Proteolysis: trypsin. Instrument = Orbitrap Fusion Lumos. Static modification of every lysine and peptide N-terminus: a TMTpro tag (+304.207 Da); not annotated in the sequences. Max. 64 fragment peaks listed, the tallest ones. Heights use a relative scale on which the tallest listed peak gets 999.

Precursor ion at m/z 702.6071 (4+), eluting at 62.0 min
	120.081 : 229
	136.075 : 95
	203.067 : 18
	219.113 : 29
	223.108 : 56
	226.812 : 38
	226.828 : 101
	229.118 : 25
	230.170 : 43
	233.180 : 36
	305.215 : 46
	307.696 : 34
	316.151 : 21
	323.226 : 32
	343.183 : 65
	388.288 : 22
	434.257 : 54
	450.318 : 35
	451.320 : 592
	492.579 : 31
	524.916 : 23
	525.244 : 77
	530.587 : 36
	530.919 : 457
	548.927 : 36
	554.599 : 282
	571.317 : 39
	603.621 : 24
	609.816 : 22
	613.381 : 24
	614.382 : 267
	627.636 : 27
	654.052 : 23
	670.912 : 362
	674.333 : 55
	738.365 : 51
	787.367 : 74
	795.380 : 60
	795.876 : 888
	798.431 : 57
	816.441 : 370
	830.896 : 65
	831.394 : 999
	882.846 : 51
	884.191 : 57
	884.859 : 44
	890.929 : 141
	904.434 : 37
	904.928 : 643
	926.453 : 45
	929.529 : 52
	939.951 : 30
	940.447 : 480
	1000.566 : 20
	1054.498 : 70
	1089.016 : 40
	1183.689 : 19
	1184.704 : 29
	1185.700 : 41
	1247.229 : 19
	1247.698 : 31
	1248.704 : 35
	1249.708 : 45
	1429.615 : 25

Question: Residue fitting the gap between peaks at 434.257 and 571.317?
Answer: Peak-to-peak difference 137.060; matches histidine (H), residue mass 137.059.

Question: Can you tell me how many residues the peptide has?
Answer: 18 residues long.

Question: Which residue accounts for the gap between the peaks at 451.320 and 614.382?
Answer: The gap is 163.062, which matches tyrosine (Y), residue mass 163.063.

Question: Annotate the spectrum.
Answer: y1 +K (451.320), y2 +Y (614.382), y2^2 (307.696), y4 +DS (816.441), y5 +I (929.529), y6 +A (1000.566), b1 +E (434.257), b2 +H (571.317), b3^2 +N (343.183), b7^2 (609.816), b10^2 +QQD (795.380), b10^3 (530.587), b11^2 +A (830.896), b12^2 +F (904.434), b13^2 +A (939.951), y4-18 (798.431), b16-17^2 (1089.016), int(IDS) (316.151), imm(F) (120.081), imm(Y) (136.075), whole tag (305.215)

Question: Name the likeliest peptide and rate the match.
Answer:
  EHNFTREQQDAFAIDSYK (good, 90%)

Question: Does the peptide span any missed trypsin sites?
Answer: Number missed: 1, directly after R6.

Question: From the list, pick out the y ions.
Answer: y1, y2, y4, y5 and y6.

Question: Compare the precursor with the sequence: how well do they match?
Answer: -6.4 ppm, based on a calculated m/z of 702.6116.

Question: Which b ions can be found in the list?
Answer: b1, b2, b3, b7, b10, b11, b12 and b13.